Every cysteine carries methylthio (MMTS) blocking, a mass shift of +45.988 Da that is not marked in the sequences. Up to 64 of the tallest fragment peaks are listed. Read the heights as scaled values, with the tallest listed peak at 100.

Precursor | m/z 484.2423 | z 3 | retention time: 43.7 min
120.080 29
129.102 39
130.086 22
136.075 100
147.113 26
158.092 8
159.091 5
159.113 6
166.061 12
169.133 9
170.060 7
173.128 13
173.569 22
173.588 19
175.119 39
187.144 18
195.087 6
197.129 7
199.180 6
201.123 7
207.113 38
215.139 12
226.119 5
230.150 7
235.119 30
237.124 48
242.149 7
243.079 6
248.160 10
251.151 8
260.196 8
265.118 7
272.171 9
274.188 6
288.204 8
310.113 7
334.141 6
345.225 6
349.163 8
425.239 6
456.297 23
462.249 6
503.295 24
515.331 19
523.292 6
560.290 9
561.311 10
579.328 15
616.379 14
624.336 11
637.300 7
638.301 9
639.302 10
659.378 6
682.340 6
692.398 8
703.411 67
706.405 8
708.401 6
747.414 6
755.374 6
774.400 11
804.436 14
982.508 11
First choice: AYPHNLMTFQTK
Est. probability: 99%
Other contenders: none
Modified residues: none; Elemental formula: C66H99N17O18S; Theoretical neutral mass: 1449.7075 Da; Protein: Translocating chain-associated membrane protein 1 (Tram1, Q91V04); Organism: Mus musculus; Stretches of unproven order: A1-P3, N5-L6, F9-Q10
Fragment annotation:
- 120.080: imm. F
- 129.102: y1-H2O+
- 130.086: y1-NH3+
- 136.075: imm. Y
- 147.113: y1+
- 207.113: a2+
- 230.150: y2-H2O+
- 248.160: y2+
- 349.163: internal-PHN
- 462.249: internal-PHNL
- 523.292: y4+
- 560.290: y9++
- 624.336: y5+
- 755.374: y6+
- 982.508: y8+

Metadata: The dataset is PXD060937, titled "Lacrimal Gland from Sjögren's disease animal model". This one is from Mus musculus. Sample details: material: lacrimal gland; strain: NOR/LtJ (NOD-derived); health: Sjögren's disease model (dry eye); time: 38 weeks of age; extract: urea lysate, S-Trap tryptic digest. The proteins were cleaved with trypsin. Precursors were fragmented using HCD; instrument: Orbitrap Fusion ETD.